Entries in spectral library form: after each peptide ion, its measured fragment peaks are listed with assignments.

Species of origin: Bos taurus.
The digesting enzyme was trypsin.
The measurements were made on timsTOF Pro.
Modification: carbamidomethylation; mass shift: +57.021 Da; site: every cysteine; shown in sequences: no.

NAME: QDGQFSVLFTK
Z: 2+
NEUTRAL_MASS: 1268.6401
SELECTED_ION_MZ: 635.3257
m/e	I(rel) [%]	annotation
227.064	6	b2-NH3
248.139	5
248.159	6	y2
248.167	5
283.104	6	b3-H2O
284.088	15	b3-NH3
300.190	14	SVL internal
301.112	10	b3
328.130	5
364.196	5
366.140	5
384.148	28
395.229	17	y3
406.119	6
412.146	16	b4-NH3
424.669	5
426.214	5
436.229	6
442.212	5
447.226	6
447.702	6
452.183	5
471.689	5
490.171	5
496.758	5
499.682	10
504.237	6
505.689	10
508.309	31	y4
509.339	5
513.211	7
514.186	5
515.652	8
517.651	5
518.647	8
530.242	6
531.215	8
536.695	5
542.255	5
542.697	5
557.607	5
558.182	6
558.643	19
559.216	21	b5-NH3
604.318	5
607.374	24	y5
611.210	8
618.303	5
618.805	7
627.252	6
628.235	20
694.409	74	y6
744.324	15	b7-H2O
825.381	17
830.462	5
841.477	59	y7
857.420	10	b8-H2O
1026.558	33	y9
1141.586	5	y10
1142.587	5	y10 13C
1143.590	5	y10 13C2
1233.612	19
1251.630	100
1269.644	25	parent
Confidence: almost certain

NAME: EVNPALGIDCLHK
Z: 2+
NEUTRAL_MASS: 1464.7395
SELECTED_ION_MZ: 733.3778
m/e	I(rel) [%]	annotation
201.121	9	a2
211.107	5	b2-H2O
224.104	5
259.090	6
280.129	5
284.173	4	y2
325.148	14	b3-H2O
339.198	5
343.161	7	b3
358.167	4
369.176	5
391.142	5
393.176	4
395.222	5
397.219	4
411.218	4
412.190	5
422.202	8	b4-H2O
424.255	4
434.208	5
493.236	19	b5-H2O
533.779	5
537.766	5
546.270	4
549.196	4
553.802	5
555.770	5
557.322	4
568.754	6
602.303	12
606.326	6	b6-H2O
611.299	5
619.322	17	y11++
619.816	19
624.334	6	b6
627.691	4
634.651	4
639.295	8
649.821	4
669.353	5
672.305	20	y5
673.724	4
674.348	5
697.295	5
724.369	25	parent-H2O++
725.870	12
727.248	5
743.365	5
785.396	13	y6
809.397	5
824.370	5
825.414	5
842.416	94	y7
842.463	4
843.535	4
852.452	5
955.502	69	y8
1026.548	20	y9
1028.536	4
1105.581	6	y10-H2O
1123.586	100	y10
1125.623	6
1238.638	8
1465.749	30	parent
Confidence: almost certain

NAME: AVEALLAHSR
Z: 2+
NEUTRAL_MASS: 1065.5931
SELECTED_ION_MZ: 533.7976
m/e	I(rel) [%]	annotation
211.185	2
229.120	4
253.099	2
262.149	7	y2
270.140	3
292.168	3	y5++
296.159	2
300.154	15	b3
315.173	2
321.161	3
324.129	2
328.147	2
348.717	3
364.170	3
371.189	16	b4
382.203	2
384.226	2	y7++
385.215	3
386.213	3
399.208	21	y3
407.209	2
409.216	3	LAHS internal
414.262	2
427.132	2
427.248	4	EALL internal
428.220	2
439.254	3
453.214	7	y4-NH3
453.233	5
456.273	4
458.767	3
463.262	2
470.240	51	y4
478.312	3
484.273	8	b5
493.208	2
506.299	3
524.793	2	parent-H2O++
540.326	2
541.304	2
566.302	2	y5-NH3
567.312	3
569.327	4
583.293	3
583.324	89	y5
597.301	2
636.341	2
636.375	5
644.261	2
648.353	2
652.302	2
679.382	8	y6-NH3
696.408	73	y6
722.374	3
750.413	9	y7-NH3
767.442	99	y7
777.450	3
861.447	3
878.468	13
878.473	13
878.493	8	y8-H2O
896.486	100	y8
897.451	2
995.560	2	y9
Confidence: almost certain

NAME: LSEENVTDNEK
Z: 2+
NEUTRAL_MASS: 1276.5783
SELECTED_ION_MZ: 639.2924
m/e	I(rel) [%]	annotation
213.108	32
427.227	45
539.691	33
542.196	23
562.439	19
562.669	31
567.736	25
573.250	42	b5
576.292	34
584.630	32
585.128	45
591.222	47
593.825	19
599.218	61
606.272	100	y5
688.338	29
705.342	36	y6
737.336	46
785.292	32
801.357	25	y7-H2O
819.373	49	y7
819.409	5
833.462	34
872.393	8
876.299	27
932.424	44
948.408	60	y8
988.465	19
1003.332	25
1035.425	17
1077.457	17	y9
1078.478	26
1146.478	25	y10-H2O
1165.507	12
Confidence: almost certain

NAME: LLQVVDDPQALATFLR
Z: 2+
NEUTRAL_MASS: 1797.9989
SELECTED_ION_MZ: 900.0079
m/e	I(rel) [%]	annotation
213.163	11
291.068	9
324.160	9
327.199	12	QVV internal
332.237	10
343.144	8
355.231	30	b3
355.246	11
361.223	9
413.214	13
425.206	13
426.304	19	a4
428.214	18
435.270	17	y3
454.300	51	b4
509.277	19
512.274	10
536.308	20	y4
537.318	14
542.255	9
549.266	8
553.367	16	b5
607.354	11	y5
608.394	9
620.250	8
620.363	9
625.336	9
634.366	9
655.345	27
659.410	14
659.715	8
668.399	11	b6
673.342	9
684.353	12
686.880	8
687.378	17
693.742	10
706.361	11
720.433	23	y6
744.895	8
770.431	18
771.419	9
771.692	8
783.426	27	b7
787.470	14
791.470	24	y7
798.697	9
808.421	16
833.390	10
843.923	10
864.434	8
868.983	8
891.974	10
963.500	8
984.184	10
1016.580	100	y9
1029.585	16
1030.562	13
1069.566	8
1128.625	83
1198.680	9
1246.650	37	y11
1345.701	58	y12
1445.776	14
Confidence: almost certain